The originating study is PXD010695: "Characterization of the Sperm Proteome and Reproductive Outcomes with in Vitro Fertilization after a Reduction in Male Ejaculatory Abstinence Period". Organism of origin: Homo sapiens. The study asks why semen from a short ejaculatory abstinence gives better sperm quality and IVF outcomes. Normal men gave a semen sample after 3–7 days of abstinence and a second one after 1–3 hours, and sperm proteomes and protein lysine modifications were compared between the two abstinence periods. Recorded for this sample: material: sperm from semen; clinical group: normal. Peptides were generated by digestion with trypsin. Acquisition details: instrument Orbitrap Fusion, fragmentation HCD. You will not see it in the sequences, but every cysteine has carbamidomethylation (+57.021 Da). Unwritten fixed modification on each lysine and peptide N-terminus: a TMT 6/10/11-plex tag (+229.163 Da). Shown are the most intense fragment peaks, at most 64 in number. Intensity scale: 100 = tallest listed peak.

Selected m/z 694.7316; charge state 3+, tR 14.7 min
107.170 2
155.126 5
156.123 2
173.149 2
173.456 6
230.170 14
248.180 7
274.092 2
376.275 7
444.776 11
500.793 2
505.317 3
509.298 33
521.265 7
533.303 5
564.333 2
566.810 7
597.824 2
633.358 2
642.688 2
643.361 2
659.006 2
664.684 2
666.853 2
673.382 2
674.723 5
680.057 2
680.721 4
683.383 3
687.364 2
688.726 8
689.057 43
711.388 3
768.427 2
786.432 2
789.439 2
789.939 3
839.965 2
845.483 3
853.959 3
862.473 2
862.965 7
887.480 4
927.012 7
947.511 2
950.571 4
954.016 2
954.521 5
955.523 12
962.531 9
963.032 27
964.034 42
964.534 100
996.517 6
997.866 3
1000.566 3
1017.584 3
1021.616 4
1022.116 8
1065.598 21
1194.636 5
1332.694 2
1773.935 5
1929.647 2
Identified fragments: 230.170: tag ion; 376.275: y1; 444.776: y5^2+; 505.317: y2; 509.298: y6^2+; 533.303: b5^2+; 566.810: y7^2+; 597.824: b6^2+; 666.853: y9^2+; 688.726: precursor-18^3+; 689.057: precursor-17^3+; 711.388: b8^2+; 789.439: b9^2+; 789.939: b9^2+ isotope; 845.483: y10^2+; 853.959: b10^2+; 950.571: b4; 1000.566: y6-17; 1017.584: y6; 1065.598: b5; 1194.636: b6; 1332.694: y9
Assignment: YKAEDEVQREK (high, 99%)
Precursor mass error: +0.2 ppm | Intensity explained: 37% | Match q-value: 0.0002 | From protein: Heat shock 70 kDa protein 1-like (HSPA1L, P34931) | Location: 527-537 | Organism: Homo sapiens | Order not shown by the fragments: A3-E4, V7-Q8